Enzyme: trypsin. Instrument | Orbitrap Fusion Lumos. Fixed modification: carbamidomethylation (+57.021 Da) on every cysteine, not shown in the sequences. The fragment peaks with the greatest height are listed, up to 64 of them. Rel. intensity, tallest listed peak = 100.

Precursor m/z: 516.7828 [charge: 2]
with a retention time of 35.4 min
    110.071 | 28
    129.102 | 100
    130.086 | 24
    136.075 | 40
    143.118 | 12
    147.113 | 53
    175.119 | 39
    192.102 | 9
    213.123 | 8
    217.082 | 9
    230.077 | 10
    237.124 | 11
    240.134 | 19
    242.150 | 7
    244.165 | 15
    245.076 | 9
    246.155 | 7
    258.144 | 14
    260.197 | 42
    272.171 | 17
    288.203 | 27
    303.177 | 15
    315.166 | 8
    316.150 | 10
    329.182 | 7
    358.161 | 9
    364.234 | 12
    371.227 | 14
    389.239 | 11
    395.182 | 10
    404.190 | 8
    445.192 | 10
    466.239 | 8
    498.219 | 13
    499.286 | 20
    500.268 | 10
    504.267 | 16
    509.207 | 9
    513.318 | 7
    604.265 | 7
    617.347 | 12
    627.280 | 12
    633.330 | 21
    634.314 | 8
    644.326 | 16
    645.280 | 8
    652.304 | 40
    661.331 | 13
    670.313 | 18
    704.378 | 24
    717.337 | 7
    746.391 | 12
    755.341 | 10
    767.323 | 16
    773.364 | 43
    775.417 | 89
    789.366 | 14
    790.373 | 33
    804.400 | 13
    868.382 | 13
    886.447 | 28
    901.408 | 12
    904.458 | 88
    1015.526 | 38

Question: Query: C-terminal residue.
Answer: Lysine, i.e. K.

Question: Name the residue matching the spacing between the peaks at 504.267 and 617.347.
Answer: Gap 113.080: leucine or isoleucine (L/I), residue mass 113.084.

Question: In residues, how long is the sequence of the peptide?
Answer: Number of residues: 9.

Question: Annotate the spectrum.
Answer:
147.113	y1+
260.197	y2+
389.239	y3+
504.267	y4+
617.347	y5+
704.378	y6+
775.417	y7+
904.458	y8+
258.144	b2+
329.182	b3+
644.326	b6+
773.364	b7+
886.447	b8+
129.102	y1-H2O+
130.086	y1-NH3+
371.227	y3-H2O+
240.134	b2-H2O+
316.150	internal SLD
358.161	internal LDE
445.192	internal SLDE

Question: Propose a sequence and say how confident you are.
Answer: KEASLDEIK
Confidence: 99%

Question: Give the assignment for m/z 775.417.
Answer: The peak at m/z 775.417 comes from y7+, that is, the last 7 residues (ASLDEIK), charge 1+.

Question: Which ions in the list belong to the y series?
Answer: y1, y2, y3, y4, y5, y6, y7 and y8.

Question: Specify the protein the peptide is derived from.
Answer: glyceraldehyde-3-phosphate dehydrogenase (NADP(+)) (phosphorylating) (g.25438, A0A1B6GIK9, Cuerna arida), residues 142 to 150; number of other genes with the same peptide: 1.